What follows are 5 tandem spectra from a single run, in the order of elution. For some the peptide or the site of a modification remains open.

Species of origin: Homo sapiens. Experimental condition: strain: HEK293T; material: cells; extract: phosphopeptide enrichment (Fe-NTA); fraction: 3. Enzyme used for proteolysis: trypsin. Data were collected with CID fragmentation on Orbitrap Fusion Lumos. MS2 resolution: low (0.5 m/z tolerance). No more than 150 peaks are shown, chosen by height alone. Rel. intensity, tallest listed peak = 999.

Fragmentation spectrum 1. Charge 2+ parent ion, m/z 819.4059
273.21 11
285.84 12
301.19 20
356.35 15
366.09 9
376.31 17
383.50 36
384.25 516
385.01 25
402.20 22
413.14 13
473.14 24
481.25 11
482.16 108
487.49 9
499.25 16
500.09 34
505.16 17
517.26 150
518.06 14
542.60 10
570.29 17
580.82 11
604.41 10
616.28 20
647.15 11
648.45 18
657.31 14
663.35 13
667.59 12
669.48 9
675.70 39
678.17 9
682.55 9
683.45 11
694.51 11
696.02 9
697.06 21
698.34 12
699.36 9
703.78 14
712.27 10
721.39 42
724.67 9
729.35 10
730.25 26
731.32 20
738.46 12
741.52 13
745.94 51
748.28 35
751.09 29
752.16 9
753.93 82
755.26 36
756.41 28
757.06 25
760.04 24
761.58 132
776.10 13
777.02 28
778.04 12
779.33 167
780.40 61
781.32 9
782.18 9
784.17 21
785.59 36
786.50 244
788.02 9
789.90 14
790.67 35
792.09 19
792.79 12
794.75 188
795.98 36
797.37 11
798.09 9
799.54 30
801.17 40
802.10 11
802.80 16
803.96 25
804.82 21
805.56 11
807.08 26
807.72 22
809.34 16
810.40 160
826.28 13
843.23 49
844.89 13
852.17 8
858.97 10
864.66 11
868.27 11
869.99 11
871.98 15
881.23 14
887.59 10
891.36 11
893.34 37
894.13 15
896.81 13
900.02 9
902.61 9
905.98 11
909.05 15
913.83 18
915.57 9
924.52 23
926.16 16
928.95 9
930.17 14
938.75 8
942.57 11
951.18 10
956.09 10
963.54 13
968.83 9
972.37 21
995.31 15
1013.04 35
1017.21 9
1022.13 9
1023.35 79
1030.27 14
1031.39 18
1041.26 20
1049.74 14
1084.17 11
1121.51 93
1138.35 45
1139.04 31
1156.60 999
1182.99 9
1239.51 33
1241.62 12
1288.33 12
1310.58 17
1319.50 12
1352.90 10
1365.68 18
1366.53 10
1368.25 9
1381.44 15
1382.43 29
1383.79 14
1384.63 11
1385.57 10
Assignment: [TMT6plex]-AT[Phospho]PSENLVPSSAR
Confidence: 99%
Calculated mass: 1636.8025 Da
Intensity explained: 40%
Assigned peaks: 384.25 b2-H3PO4, 402.20 y4-H2O, 481.25 b3-H3PO4, 482.16 b2, 517.26 y5, 518.06 y5 isotope, 810.40 p-H2O^2, 924.52 b7-H3PO4, 1121.51 b8, 1156.60 y11, 1239.51 y12-H3PO4

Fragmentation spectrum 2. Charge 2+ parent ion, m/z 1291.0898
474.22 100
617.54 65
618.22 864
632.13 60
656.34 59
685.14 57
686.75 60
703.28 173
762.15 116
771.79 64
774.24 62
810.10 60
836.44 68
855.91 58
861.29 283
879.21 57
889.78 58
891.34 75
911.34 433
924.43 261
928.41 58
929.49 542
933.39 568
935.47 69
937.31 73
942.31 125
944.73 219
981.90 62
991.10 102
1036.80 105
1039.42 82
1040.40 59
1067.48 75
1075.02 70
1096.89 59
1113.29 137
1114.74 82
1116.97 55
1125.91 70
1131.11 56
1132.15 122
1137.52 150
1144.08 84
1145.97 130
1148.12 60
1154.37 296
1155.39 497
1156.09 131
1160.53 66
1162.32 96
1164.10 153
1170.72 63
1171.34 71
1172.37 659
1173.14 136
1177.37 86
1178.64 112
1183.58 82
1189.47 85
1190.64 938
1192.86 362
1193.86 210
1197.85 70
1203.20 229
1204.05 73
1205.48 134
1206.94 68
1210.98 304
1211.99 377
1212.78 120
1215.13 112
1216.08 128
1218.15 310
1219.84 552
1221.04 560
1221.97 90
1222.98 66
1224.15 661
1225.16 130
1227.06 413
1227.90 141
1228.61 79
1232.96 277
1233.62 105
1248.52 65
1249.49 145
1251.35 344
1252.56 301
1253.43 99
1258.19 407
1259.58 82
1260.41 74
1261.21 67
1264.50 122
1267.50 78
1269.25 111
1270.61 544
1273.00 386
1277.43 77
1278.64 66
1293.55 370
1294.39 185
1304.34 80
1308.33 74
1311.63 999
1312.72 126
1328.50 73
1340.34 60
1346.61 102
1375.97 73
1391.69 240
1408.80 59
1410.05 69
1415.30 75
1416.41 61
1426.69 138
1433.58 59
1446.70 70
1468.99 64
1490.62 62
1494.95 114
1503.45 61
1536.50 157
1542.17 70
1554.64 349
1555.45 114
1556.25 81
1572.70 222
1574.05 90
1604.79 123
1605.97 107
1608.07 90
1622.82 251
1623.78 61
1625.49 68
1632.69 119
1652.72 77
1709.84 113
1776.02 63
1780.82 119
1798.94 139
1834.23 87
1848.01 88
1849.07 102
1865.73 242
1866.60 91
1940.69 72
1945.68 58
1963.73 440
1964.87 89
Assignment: [TMT6plex]-SWDSSS[Phospho]PVDRPEPEAASPTTR
Confidence: 80%
Close rivals: [TMT6plex]-SWDSS[Phospho]SPVDRPEPEAASPTTR [10%]; [TMT6plex]-SWDS[Phospho]SSPVDRPEPEAASPTTR [5%]
Positional isomers that this scan does not fully resolve.
Assigned peaks under the best match: 474.22 y4, 618.22 b3, 632.13 y6, 656.34 y12^2, 703.28 y7, 774.24 b5-H2O, 861.29 b6-H3PO4, 929.49 y9, 933.39 y18-H3PO4^2, 991.10 y19-H3PO4^2, 1137.52 b8-H2O or y11-H2O, 1155.39 y11 or b8, 1172.37 b9-H3PO4, 1270.61 b9, 1311.63 y12, 1312.72 y12 isotope, 1328.50 b10-H3PO4, 1426.69 y13 or b10, 1554.64 b12-H3PO4, 1555.45 b12-H3PO4 isotope, 1604.79 y15-H2O, 1605.97 y15-H2O isotope, 1622.82 y15, 1623.78 y15 isotope, 1652.72 b12, 1780.82 b14-H3PO4, 1865.73 y18-H3PO4, 1866.60 y18-H3PO4 isotope, 1945.68 y18-H2O, 1963.73 y18, 1964.87 y18 isotope

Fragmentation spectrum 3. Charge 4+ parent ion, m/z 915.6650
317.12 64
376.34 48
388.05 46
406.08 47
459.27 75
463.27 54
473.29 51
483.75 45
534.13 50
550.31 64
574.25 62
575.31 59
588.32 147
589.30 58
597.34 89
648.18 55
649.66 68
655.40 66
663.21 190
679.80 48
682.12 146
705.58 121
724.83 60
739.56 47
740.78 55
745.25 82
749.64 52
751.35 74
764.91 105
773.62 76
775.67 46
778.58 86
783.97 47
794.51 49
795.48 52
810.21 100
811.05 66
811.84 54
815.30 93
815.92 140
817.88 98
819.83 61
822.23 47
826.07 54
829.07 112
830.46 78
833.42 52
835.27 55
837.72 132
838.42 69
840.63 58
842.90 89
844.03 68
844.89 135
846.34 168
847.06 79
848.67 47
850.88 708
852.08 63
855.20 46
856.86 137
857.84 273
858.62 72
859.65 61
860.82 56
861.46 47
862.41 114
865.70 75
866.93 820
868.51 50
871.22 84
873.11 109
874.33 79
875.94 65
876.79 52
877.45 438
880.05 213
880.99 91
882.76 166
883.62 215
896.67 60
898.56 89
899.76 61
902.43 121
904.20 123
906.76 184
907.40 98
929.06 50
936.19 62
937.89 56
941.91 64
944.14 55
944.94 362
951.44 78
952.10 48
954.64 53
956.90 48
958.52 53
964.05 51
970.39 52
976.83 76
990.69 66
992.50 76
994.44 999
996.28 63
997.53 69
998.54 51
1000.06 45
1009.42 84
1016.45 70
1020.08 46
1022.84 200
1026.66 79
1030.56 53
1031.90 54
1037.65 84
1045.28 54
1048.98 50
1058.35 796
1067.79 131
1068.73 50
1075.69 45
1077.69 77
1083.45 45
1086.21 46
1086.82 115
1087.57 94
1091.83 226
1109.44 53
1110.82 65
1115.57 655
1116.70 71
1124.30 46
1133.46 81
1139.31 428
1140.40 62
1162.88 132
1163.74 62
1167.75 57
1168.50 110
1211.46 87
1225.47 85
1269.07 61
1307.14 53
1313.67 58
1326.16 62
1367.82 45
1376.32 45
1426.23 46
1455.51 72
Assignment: [TMT6plex]-QAPGVGAVGGGS[Phospho]PEREEVGAGYNSEDEYEAAAAR
Confidence: 98%
Calculated mass: 3658.6376 Da
Intensity explained: 24%
Assigned peaks: 317.12 y3, 388.05 y4, 588.32 y6, 589.30 y6 isotope, 663.21 y12^2, 682.12 b5, 810.21 b7, 811.05 b7 isotope, 815.30 b15^2, 880.05 y8 or b16^2, 898.56 y25^3, 944.94 b18-H3PO4^2 or b17^2, 994.44 b18^2, 1022.84 b19^2, 1037.65 b21-H3PO4^2, 1058.35 b20^2, 1086.82 b21^2, 1124.30 y10, 1211.46 y11, 1225.47 b23^2

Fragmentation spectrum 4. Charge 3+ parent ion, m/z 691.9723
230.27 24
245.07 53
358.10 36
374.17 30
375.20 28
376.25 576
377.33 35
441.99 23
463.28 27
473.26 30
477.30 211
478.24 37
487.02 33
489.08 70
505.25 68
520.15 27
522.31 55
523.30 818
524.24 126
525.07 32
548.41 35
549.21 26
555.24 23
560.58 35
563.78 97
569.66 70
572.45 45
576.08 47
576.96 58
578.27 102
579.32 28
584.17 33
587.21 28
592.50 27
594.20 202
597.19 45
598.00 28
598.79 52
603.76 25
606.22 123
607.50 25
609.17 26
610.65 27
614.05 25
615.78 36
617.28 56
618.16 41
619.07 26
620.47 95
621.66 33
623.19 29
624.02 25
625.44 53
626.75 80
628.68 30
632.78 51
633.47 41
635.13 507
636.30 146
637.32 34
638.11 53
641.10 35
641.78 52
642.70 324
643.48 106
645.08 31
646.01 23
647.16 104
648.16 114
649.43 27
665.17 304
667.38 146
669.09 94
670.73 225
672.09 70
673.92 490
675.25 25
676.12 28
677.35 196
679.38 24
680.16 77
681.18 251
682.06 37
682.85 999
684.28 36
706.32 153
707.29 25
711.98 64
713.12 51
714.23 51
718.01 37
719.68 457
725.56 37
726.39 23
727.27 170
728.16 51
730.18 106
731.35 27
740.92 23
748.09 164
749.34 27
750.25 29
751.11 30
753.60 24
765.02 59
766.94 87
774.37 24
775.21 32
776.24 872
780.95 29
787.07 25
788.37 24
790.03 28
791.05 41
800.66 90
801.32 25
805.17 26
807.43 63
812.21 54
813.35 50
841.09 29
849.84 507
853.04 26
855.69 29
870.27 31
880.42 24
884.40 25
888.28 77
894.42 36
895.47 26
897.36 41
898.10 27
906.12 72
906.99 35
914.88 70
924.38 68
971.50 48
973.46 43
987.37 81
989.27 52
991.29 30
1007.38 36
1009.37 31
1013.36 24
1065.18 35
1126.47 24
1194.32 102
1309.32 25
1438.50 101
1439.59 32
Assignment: [TMT6plex]-SS[Phospho]LS[Phospho]GDEEDELFK[TMT6plex]
Confidence: 55%
Close rivals: [TMT6plex]-S[Phospho]SLS[Phospho]GDEEDELFK[TMT6plex] [30%]; [TMT6plex]-S[Phospho]S[Phospho]LSGDEEDELFK[TMT6plex] [15%]
Positional isomers that this scan does not fully resolve.
Assigned peaks under the best match: 376.25 y1, 377.33 y1 isotope, 523.30 y2, 524.24 y2 isotope, 597.19 b3, 606.22 b9-H3PO4^2, 670.73 b10-H3PO4^2, 719.68 b10^2, 727.27 b11-H3PO4^2, 730.18 y10-H2O^2, 776.24 b11^2, 800.66 b12-H3PO4^2, 849.84 b12^2, 880.42 y5, 1194.32 b8, 1309.32 b9, 1438.50 b10, 1439.59 b10 isotope

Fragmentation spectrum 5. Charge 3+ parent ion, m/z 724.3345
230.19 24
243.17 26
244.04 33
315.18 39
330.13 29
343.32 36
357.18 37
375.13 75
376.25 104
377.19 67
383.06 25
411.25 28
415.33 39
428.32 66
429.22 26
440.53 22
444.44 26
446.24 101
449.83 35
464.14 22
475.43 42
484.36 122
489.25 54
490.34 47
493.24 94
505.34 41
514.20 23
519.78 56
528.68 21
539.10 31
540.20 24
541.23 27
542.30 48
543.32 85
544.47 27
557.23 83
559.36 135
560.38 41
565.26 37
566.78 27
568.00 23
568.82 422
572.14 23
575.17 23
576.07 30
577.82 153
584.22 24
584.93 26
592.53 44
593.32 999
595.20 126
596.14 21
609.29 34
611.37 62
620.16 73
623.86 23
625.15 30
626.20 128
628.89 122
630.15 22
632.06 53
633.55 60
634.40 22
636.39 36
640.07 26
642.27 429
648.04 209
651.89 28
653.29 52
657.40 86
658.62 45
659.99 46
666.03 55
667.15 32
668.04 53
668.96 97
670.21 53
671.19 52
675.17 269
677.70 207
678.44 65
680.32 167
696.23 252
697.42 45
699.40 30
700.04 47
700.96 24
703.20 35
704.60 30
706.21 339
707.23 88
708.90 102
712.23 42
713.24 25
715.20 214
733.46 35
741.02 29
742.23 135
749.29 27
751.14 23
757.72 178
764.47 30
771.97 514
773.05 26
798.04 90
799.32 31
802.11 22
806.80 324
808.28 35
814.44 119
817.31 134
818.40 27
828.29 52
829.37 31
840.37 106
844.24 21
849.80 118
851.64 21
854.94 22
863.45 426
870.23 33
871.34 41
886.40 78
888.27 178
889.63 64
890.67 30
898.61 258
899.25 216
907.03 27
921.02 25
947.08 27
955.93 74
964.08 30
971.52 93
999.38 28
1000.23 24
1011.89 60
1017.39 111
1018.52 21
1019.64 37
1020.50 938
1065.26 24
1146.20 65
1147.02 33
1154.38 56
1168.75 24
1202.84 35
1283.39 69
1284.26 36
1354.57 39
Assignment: [TMT6plex]-ITVNGDS[Phospho]SAEAEELANEI
Confidence: 75%
Close rivals: [TMT6plex]-ITVNGDSS[Phospho]AEAEELANEI [10%]
Positional isomers that this scan does not fully resolve.
Assigned peaks under the best match: 343.32 b1, 375.13 y3, 446.24 y4, 543.32 b3, 544.47 b3 isotope, 559.36 y5, 560.38 y5 isotope, 568.82 b9-H2O^2, 577.82 b9^2, 593.32 b10-H3PO4^2, 628.89 b11-H3PO4^2, 642.27 b10^2, 657.40 b4, 668.96 b11-H2O^2, 677.70 b11^2, 696.23 b5-H2O, 742.23 b12^2, 757.72 b13-H3PO4^2, 798.04 b13-H2O^2, 806.80 b13^2, 814.44 b14-H3PO4^2, 817.31 y7, 818.40 y7 isotope, 849.80 b15-H3PO4^2, 863.45 b14^2, 888.27 y8, 899.25 b15^2, 971.52 b17-H3PO4^2, 1017.39 y9, 1018.52 y9 isotope, 1020.50 b17^2, 1154.38 b9, 1354.57 b11